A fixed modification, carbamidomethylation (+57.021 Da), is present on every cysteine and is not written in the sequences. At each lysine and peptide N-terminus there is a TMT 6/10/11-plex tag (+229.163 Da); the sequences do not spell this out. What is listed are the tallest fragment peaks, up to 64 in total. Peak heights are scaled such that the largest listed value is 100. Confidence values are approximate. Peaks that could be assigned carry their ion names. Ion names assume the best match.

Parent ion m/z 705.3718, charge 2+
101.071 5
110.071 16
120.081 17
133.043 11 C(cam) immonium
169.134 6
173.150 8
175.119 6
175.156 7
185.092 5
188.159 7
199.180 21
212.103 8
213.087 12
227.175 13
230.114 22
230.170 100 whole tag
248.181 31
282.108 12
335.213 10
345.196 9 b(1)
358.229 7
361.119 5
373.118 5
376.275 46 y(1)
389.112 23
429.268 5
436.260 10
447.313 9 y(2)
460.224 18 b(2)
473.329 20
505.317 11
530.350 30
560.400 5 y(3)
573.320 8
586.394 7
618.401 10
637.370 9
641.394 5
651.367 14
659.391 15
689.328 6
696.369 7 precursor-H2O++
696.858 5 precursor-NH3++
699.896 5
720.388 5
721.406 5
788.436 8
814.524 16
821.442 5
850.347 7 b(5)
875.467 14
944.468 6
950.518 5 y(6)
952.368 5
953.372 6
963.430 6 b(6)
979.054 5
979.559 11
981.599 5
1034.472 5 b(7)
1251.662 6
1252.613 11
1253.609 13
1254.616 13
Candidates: {"DDTQ(deam)CLAK": "highly likely"}
PTMs: deamidation on Q4; Theoretical neutral mass: 1408.7274 Da; Backbone bonds with an ion: 5 of 7; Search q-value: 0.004; Precursor neutral mass: 1408.729 Da

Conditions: The biological source of the sample is Canis lupus. The sample: material: serum. Proteins were subjected to digestion with trypsin. The experiment used Q Exactive as its mass spectrometer.